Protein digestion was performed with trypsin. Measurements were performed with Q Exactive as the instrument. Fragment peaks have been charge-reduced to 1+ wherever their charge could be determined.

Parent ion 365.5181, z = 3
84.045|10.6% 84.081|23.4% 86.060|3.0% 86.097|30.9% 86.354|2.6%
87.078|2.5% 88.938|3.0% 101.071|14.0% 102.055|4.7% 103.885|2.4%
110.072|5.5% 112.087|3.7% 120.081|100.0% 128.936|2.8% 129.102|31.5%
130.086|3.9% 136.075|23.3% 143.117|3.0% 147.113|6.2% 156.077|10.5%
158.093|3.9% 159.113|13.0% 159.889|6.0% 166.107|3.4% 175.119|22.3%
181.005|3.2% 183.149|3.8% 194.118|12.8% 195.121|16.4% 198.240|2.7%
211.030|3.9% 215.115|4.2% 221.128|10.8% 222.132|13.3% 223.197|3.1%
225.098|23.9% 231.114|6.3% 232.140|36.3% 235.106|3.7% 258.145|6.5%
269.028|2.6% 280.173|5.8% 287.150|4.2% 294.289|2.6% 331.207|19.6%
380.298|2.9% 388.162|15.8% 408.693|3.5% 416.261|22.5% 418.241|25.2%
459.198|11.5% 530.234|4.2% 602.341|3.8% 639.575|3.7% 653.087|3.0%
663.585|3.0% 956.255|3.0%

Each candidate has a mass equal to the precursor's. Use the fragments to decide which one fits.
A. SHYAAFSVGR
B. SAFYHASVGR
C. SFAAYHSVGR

The answer is SHYAAFSVGR, option A. Matched b and y ions by option: 9 for A, 5 for B and 6 for C.

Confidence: almost certain
Assignments: [(175.119, "y1+"), (232.140, "y2+"), (331.207, "y3+"), (166.107, "y3++"), (418.241, "y4+"), (225.098, "b2+"), (388.162, "b3+"), (459.198, "b4+"), (530.234, "b5+"), (158.093, "y1-NH3+"), (215.115, "y2-NH3+"), (235.106, "internal-YA"), (110.072, "immonium H"), (112.087, "immonium R-NH3"), (120.081, "immonium F"), (136.075, "immonium Y")]